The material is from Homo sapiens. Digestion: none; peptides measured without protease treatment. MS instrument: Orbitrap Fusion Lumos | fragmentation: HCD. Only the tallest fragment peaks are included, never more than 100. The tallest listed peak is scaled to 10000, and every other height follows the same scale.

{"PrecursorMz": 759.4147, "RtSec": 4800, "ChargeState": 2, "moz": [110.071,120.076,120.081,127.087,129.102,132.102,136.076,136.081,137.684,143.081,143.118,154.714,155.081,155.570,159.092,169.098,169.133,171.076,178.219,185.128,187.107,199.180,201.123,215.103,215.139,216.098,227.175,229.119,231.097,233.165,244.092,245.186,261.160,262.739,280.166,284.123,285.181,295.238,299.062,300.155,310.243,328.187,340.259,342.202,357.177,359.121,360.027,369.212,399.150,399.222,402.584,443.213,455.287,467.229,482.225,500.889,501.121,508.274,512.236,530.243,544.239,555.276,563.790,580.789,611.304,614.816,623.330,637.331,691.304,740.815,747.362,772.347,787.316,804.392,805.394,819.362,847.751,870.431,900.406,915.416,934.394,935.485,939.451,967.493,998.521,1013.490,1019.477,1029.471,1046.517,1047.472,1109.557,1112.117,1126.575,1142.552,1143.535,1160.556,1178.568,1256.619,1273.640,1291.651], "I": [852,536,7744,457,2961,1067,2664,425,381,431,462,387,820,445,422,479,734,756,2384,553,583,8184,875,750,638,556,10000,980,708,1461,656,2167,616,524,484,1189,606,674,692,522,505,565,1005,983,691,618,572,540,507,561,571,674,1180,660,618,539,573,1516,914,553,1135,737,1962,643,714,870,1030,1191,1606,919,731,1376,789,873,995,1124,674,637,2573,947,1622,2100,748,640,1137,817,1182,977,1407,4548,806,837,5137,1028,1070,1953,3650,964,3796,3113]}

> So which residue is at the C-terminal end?
The residue is leucine or isoleucine (L/I).

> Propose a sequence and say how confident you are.
  ILIDQGKDDQFLL 0.99

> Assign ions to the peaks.
120.081 imm F; 132.102 y1; 199.180 a2; 201.123 int. ID-28; 216.098 int. DQ-28; 227.175 b2; 229.119 int. ID; 233.165 int. FL-28; 244.092 int. DQ; 245.186 y2; 261.160 int. FL; 340.259 b3; 342.202 int. LID; 357.177 int. IDQ; 359.121 int. DDQ; 455.287 b4; 555.276 b10-17^2; 563.790 b10^2; 935.485 y8; 998.521 b9; 1046.517 y9-17; 1109.557 b10-17; 1126.575 b10; 1160.556 y10-18; 1178.568 y10; 1256.619 b11-17; 1273.640 b11; 1291.651 y11

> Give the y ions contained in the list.
y1, y2, y8, y10 and y11.